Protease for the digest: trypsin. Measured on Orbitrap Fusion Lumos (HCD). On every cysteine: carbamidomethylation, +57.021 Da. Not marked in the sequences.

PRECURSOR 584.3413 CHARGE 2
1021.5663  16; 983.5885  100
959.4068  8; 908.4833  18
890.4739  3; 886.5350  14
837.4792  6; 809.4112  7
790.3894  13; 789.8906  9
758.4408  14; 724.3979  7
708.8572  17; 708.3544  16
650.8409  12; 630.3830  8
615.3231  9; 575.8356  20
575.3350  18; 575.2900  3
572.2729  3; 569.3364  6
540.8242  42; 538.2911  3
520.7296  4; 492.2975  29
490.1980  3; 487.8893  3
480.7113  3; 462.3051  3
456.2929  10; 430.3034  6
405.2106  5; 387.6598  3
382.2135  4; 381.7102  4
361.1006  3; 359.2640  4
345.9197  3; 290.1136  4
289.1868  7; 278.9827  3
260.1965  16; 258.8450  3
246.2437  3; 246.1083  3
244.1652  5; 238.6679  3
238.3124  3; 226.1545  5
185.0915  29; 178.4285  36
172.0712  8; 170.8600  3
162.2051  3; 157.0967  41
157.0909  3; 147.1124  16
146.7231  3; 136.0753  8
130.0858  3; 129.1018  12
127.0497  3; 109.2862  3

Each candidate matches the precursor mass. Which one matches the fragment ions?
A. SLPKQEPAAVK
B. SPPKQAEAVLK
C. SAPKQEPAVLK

B.

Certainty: very high
What each peak is:
y1: 147.1124
y2: 260.1965
y3: 359.2640
y4: 430.3034
y6: 630.3830
y7: 758.4408
y8: 886.5350
y9: 983.5885
y9^2+: 492.2975
y10^2+: 540.8242
b2: 185.0915
b8: 809.4112
b8^2+: 405.2106
b9: 908.4833
b10: 1021.5663
y1-H2O: 129.1018
y1-NH3: 130.0858
b9-H2O: 890.4739
a2: 157.0967
precursor-H2O^2+: 575.3350
internal PK: 226.1545
precursor-H2O^2+ M+1: 575.8356